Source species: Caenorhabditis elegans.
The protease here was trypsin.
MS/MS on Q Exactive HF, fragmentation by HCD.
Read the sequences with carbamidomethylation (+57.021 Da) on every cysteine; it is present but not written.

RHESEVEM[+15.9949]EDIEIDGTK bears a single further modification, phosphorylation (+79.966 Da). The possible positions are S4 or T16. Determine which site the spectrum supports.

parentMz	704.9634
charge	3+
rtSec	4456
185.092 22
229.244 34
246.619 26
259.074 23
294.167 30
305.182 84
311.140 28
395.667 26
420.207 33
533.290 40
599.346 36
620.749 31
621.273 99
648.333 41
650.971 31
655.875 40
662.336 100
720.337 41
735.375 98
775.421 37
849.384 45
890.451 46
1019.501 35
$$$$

Ion evidence (y3+ at 305.182, y6+ at 662.336 and y8+ at 890.451) fits S4, not T16. The modification sits at S4, so the peptide is RHES[+79.9663]EVEM[+15.9949]EDIEIDGTK.

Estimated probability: 99%
Ions assigned: 246.619: b4-H3PO4++, 294.167: b2+, 305.182: y3+, 311.140: b5-H3PO4++, 420.207: y4+, 533.290: y5+, 620.749: b10-H3PO4++, 621.273: b5-H3PO4+, 662.336: y6+, 720.337: b6-H3PO4+, 775.421: y7+, 849.384: b7-H3PO4+, 890.451: y8+, 1019.501: y9+